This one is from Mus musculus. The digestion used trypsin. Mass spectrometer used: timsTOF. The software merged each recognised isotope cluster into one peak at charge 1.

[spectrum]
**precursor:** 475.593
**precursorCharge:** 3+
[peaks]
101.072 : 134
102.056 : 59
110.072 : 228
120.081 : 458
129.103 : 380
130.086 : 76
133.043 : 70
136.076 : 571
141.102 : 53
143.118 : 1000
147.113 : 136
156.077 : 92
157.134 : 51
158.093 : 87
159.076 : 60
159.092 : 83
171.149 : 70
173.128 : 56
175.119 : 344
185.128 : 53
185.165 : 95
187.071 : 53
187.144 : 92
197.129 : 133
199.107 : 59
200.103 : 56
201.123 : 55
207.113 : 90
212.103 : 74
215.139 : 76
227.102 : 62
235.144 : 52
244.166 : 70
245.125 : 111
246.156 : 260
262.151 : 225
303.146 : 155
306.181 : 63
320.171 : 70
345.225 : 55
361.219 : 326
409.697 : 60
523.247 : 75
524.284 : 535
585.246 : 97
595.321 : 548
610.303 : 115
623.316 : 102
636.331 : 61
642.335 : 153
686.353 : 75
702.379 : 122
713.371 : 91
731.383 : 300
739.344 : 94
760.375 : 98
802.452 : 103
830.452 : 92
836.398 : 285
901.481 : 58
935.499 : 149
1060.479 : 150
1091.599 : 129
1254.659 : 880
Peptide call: [Carbamidomethyl]-LYRPGSVAYVSR
Chance of being right: 75%
Next best: none in contention
Identified fragments: immonium Y 136.076, a1 143.118, y1-NH3 158.093, y1 175.119, y2-NH3 245.125, y2 262.151, a2 306.181, internal-YR 320.171, y3 361.219, y4 524.284, y5 595.321, b6-H2O 713.371, b6 731.383, a7 802.452, b7 830.452, b8 901.481, y9 935.499, y10 1091.599, y11 1254.659